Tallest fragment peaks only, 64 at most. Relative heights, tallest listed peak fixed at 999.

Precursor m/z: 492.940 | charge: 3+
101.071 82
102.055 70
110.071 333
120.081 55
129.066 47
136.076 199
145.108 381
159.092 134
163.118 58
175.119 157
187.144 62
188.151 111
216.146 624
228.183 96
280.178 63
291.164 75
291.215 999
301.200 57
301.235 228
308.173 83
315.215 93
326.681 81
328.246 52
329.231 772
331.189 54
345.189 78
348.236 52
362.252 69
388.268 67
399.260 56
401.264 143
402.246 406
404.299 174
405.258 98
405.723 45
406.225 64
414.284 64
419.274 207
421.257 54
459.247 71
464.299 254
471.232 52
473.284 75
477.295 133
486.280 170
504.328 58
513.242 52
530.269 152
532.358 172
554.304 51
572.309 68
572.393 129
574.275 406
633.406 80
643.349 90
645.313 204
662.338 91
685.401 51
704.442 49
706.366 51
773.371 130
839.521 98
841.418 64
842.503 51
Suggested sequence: [iTRAQ4plex]-WQDAQATLQK[iTRAQ4plex]
Assignment confidence: secure, 99%
Calculated mass: 1475.7976 Da
Matched intensity: 38%
Cleavages seen: 9 of 9
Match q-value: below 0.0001
Protein match: Sorting nexin-1 (Snx1, Q9WV80)
Protein positions: 420-429
Neutral mass: 1475.798 Da
Residues whose order the peaks leave open: none
Explained peaks:
101.071 82 imm Q
102.055 70 unassigned
110.071 333 unassigned
120.081 55 unassigned
129.066 47 unassigned
136.076 199 unassigned
145.108 381 whole tag
159.092 134 imm W
163.118 58 unassigned
175.119 157 unassigned
187.144 62 unassigned
188.151 111 unassigned
216.146 624 unassigned
228.183 96 unassigned
280.178 63 unassigned
291.164 75 unassigned
291.215 999 y1
301.200 57 unassigned
301.235 228 unassigned
308.173 83 unassigned
315.215 93 unassigned
326.681 81 unassigned
328.246 52 unassigned
329.231 772 unassigned
331.189 54 b1
345.189 78 unassigned
348.236 52 unassigned
362.252 69 unassigned
388.268 67 unassigned
399.260 56 unassigned
401.264 143 y2-H2O
402.246 406 y2-NH3
404.299 174 unassigned
405.258 98 unassigned
405.723 45 unassigned
406.225 64 unassigned
414.284 64 unassigned
419.274 207 y2
421.257 54 unassigned
459.247 71 b2
464.299 254 unassigned
471.232 52 unassigned
473.284 75 unassigned
477.295 133 unassigned
486.280 170 unassigned
504.328 58 unassigned
513.242 52 unassigned
530.269 152 unassigned
532.358 172 y3
554.304 51 unassigned
572.309 68 unassigned
572.393 129 unassigned
574.275 406 b3
633.406 80 y4
643.349 90 unassigned
645.313 204 b4
662.338 91 unassigned
685.401 51 unassigned
704.442 49 y5
706.366 51 unassigned
773.371 130 b5
839.521 98 unassigned
841.418 64 unassigned
842.503 51 unassigned

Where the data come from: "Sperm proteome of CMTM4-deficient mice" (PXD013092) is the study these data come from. The specimen is from Mus musculus. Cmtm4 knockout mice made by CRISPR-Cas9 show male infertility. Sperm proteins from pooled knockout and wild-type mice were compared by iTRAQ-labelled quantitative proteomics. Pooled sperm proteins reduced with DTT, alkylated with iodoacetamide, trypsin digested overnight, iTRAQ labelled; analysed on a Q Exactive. The sample: material: sperm; itraq mix: Cmtm4 knockout and wild type. The peptides result from digestion with trypsin. These spectra were measured on Q Exactive.